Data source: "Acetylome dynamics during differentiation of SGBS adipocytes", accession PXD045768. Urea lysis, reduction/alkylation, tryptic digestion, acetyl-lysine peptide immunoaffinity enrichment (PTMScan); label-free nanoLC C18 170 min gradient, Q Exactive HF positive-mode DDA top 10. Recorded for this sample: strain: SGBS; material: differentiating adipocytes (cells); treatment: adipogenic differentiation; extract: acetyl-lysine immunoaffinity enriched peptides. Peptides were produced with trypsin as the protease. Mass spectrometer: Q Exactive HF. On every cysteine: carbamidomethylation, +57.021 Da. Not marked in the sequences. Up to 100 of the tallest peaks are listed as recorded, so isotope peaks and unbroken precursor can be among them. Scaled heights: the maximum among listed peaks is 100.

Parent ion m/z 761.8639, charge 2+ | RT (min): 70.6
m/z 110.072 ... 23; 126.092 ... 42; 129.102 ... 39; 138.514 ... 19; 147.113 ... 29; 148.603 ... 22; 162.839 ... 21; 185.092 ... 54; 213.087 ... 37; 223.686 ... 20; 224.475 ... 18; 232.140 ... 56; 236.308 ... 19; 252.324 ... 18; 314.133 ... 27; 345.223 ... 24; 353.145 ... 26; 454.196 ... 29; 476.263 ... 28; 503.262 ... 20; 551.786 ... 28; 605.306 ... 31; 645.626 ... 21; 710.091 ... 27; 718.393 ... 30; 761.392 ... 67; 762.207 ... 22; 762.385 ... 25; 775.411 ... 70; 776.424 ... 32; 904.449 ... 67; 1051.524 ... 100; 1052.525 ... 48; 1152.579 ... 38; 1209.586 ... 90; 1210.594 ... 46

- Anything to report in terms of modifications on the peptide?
  Yes, modified as follows: acetylation on K8.

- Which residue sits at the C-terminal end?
  Residue: arginine (R).

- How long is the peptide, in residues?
  13 residues in total.

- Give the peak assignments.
  232.140: y2 +GR
345.223: y3 +I
476.263: y4 +M
605.306: y5 +E
775.411: y6 +K(ac)
904.449: y7 +E
1051.524: y8 +F
1152.579: y9 +T
1209.586: y10 +G
213.087: b2 +DP
314.133: b3 +T
353.145: b4-H2O
454.196: b5-H2O
185.092: a2
126.092: immonium K(ac)-NH3
1052.525: y8+i
1210.594: y10+i

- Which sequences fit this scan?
  DPTGTFEK(ac)EMIGR (confidence 0.99)

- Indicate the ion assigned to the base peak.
  Ion: y8. m/z: 1051.524. Corresponds to the last 8 residues (FEKEMIGR), charge 1+.

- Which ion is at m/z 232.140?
  m/z 232.140 is due to y2, that is, the last 2 residues (GR), charge 1+.

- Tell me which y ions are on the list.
  y2, y3, y4, y5, y6, y7, y8, y9 and y10.